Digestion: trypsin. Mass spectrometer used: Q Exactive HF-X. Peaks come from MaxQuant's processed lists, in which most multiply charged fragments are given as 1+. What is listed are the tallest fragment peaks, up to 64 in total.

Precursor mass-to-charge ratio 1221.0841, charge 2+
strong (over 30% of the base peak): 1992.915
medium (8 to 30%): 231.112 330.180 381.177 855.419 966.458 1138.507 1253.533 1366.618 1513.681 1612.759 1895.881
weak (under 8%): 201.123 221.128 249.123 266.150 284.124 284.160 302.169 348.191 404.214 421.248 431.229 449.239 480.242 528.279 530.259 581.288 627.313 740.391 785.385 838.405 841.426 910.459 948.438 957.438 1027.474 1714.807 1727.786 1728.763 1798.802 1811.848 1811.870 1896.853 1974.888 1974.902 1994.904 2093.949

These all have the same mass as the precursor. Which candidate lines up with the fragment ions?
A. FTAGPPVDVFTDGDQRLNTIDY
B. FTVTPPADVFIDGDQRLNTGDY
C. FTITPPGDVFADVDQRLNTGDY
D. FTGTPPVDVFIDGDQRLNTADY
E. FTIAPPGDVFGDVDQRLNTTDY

B, FTVTPPADVFIDGDQRLNTGDY.

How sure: 99%
Identified fragments: 201.123 int TV; 221.128 a2+; 231.112 b2-H2O+; 249.123 b2+; 266.150 int PPA; 284.124 int PAD; 284.160 int TVT-H2O; 302.169 int TVT; 330.180 b3-H2O+; 348.191 b3+; 381.177 int PPAD; 431.229 b4-H2O+; 449.239 b4+; 480.242 int PPADV; 528.279 b5-H2O+; 530.259 int PADVF; 627.313 int PPADVF; 838.405 y7+; 910.459 b9-H2O+; 948.438 y17++; 966.458 y8+; 1138.507 y10+; 1253.533 y11+; 1366.618 y12+; 1513.681 y13+; 1612.759 y14+; 1727.786 y15+; 1798.802 y16+; 1895.881 y17+; 1974.902 y18-H2O+; 1992.915 y18+; 2093.949 y19+